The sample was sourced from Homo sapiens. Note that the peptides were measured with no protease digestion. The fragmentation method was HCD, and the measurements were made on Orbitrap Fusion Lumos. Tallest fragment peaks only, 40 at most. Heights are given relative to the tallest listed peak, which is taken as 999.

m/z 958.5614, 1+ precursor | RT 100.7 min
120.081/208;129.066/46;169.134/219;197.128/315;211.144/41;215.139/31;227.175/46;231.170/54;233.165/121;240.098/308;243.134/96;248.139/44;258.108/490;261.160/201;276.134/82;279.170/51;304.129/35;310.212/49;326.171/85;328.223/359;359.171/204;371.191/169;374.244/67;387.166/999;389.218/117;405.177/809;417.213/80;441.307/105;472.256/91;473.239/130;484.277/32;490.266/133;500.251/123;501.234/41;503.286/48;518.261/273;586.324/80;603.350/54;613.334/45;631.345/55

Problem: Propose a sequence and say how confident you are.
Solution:
1) EQFLLPVI (prob. 99%)

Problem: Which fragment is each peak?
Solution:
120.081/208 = F immonium;129.066/46 = n/a;169.134/219 = n/a;197.128/315 = n/a;211.144/41 = n/a;215.139/31 = n/a;227.175/46 = n/a;231.170/54 = y2;233.165/121 = n/a;240.098/308 = n/a;243.134/96 = n/a;248.139/44 = n/a;258.108/490 = b2;261.160/201 = n/a;276.134/82 = n/a;279.170/51 = n/a;304.129/35 = n/a;310.212/49 = y3-H2O;326.171/85 = n/a;328.223/359 = y3;359.171/204 = n/a;371.191/169 = n/a;374.244/67 = int. FLL;387.166/999 = n/a;389.218/117 = int. QFL;405.177/809 = b3;417.213/80 = n/a;441.307/105 = y4;472.256/91 = n/a;473.239/130 = n/a;484.277/32 = n/a;490.266/133 = a4;500.251/123 = b4-H2O;501.234/41 = b4-NH3;503.286/48 = n/a;518.261/273 = b4;586.324/80 = n/a;603.350/54 = a5;613.334/45 = b5-H2O;631.345/55 = b5

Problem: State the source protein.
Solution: MORF4 family-associated protein 1-like 1 (MRFAP1L1, Q96HT8), residues 25 to 32 (other genes whose proteins hold it: 1).

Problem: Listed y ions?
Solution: y2, y3 and y4.

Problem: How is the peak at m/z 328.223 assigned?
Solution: The ion at m/z 328.223 is y3, corresponding to the last 3 residues (PVI), charge 1+.

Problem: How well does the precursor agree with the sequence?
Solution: The theoretical value, m/z 958.5608, yields a relative error of +0.6 ppm.